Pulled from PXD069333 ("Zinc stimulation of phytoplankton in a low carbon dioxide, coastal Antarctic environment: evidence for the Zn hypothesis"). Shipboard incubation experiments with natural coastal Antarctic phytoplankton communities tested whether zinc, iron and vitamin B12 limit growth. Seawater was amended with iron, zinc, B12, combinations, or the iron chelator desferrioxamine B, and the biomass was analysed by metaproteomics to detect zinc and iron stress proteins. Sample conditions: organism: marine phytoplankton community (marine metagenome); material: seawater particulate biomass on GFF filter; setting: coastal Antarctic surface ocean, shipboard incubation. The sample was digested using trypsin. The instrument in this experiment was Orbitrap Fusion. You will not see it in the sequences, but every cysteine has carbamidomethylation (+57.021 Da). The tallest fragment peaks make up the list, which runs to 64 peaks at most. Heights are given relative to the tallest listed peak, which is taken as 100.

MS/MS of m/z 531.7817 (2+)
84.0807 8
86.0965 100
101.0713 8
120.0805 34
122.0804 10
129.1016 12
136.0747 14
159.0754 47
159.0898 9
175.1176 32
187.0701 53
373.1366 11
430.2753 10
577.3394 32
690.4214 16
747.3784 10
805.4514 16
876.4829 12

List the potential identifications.
* DAADLFGVVR [high]

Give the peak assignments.
86.0965 [imm L/I] | 120.0805 [imm F] | 159.0754 [a(2)] | 175.1176 [y(1)] | 187.0701 [b(2)] | 373.1366 [b(4)] | 430.2753 [y(4)] | 577.3394 [y(5)] | 690.4214 [y(6)] | 805.4514 [y(7)] | 876.4829 [y(8)]

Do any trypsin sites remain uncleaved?
No.

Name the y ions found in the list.
y1, y4, y5, y6, y7 and y8.